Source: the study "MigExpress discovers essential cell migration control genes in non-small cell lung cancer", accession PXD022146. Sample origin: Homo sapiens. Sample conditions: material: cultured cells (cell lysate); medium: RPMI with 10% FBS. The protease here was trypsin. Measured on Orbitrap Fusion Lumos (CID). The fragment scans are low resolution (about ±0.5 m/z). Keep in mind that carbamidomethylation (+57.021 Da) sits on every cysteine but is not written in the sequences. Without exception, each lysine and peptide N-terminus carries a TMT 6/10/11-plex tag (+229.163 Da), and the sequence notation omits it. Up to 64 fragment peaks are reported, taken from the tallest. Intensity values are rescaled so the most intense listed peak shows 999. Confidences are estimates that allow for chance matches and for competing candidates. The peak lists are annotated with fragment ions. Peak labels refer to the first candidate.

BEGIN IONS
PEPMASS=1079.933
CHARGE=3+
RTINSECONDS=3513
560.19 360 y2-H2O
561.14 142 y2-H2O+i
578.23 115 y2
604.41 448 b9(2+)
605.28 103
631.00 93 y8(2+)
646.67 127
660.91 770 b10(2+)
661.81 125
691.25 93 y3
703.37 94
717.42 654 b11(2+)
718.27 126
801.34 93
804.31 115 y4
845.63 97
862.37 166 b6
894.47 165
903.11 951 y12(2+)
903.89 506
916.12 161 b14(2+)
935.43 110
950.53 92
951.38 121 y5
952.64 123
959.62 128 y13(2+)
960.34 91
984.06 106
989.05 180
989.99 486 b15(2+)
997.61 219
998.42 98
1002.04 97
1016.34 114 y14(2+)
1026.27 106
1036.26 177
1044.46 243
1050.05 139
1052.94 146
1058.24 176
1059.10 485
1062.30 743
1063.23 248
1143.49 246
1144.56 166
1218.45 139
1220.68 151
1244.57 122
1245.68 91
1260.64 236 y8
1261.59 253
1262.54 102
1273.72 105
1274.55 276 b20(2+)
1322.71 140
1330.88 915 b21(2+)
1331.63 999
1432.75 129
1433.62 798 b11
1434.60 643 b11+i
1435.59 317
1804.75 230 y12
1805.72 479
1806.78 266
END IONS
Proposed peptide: HEPIGVCGQIIPWNFPLVM(+15.99)LIW(+15.99)K (confidence 40%)
Neutral mass: 3236.777 Da